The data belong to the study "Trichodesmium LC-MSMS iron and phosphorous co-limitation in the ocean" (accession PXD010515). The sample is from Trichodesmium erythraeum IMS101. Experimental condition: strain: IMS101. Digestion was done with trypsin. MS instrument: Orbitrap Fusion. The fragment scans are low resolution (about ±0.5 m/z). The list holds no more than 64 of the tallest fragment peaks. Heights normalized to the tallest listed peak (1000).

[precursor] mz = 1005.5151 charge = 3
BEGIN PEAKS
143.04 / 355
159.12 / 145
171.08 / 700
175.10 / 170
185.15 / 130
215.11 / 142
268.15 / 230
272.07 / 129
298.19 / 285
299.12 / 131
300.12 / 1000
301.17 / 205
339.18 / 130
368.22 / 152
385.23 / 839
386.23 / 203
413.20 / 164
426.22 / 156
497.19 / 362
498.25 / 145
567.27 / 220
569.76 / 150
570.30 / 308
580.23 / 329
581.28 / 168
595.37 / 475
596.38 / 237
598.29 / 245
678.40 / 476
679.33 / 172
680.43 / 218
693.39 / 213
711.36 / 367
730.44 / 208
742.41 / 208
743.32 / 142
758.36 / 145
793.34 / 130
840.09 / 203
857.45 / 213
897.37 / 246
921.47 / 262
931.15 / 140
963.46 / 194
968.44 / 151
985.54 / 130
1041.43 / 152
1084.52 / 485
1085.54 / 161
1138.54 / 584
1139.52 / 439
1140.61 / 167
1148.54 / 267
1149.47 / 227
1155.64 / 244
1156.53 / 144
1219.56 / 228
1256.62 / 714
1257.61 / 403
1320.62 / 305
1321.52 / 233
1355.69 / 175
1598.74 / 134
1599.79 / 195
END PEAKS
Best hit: AVEIPAVGGDTIWANTVTAYQDM(ox)PIPLR (near certain, 99%)
Modifications: oxidation on M23; Molecular formula: C135H212N34O42S; Theoretical neutral mass: 3013.5219 Da; Precursor mass error: +0.5 ppm; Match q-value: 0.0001; From protein: Taurine dioxygenase (Tery_3110, Q10ZT1); Location: 132-159; Protein's organism: Trichodesmium erythraeum; Residues the ladder does not order: A1-V2, P5-V7, G8-V17, P24-I25, P26-L27
Labelled peaks:
BEGIN PEAKS
143.04 / 355 = a(2)
159.12 / 145 = W immonium
171.08 / 700 = b(2)
175.10 / 170 = y(1)
185.15 / 130 = ?
215.11 / 142 = ?
268.15 / 230 = ?
272.07 / 129 = a(3)
298.19 / 285 = y(5)^2+
299.12 / 131 = ?
300.12 / 1000 = b(3)
301.17 / 205 = ?
339.18 / 130 = ?
368.22 / 152 = y(3)-NH3
385.23 / 839 = y(3)
386.23 / 203 = y(3) isotope
413.20 / 164 = b(4)
426.22 / 156 = ?
497.19 / 362 = ?
498.25 / 145 = ?
567.27 / 220 = ?
569.76 / 150 = ?
570.30 / 308 = ?
580.23 / 329 = ?
581.28 / 168 = ?
595.37 / 475 = y(5)
596.38 / 237 = y(5) isotope
598.29 / 245 = ?
678.40 / 476 = ?
679.33 / 172 = ?
680.43 / 218 = b(7)
693.39 / 213 = ?
711.36 / 367 = ?
730.44 / 208 = ?
742.41 / 208 = y(6)
743.32 / 142 = ?
758.36 / 145 = ?
793.34 / 130 = ?
840.09 / 203 = ?
857.45 / 213 = y(7)
897.37 / 246 = ?
921.47 / 262 = ?
931.15 / 140 = ?
963.46 / 194 = ?
968.44 / 151 = y(8)-NH3
985.54 / 130 = y(8)
1041.43 / 152 = ?
1084.52 / 485 = ?
1085.54 / 161 = ?
1138.54 / 584 = ?
1139.52 / 439 = ?
1140.61 / 167 = ?
1148.54 / 267 = y(9)
1149.47 / 227 = y(9) isotope
1155.64 / 244 = ?
1156.53 / 144 = ?
1219.56 / 228 = y(10)
1256.62 / 714 = ?
1257.61 / 403 = ?
1320.62 / 305 = y(11)
1321.52 / 233 = y(11) isotope
1355.69 / 175 = ?
1598.74 / 134 = ?
1599.79 / 195 = ?
END PEAKS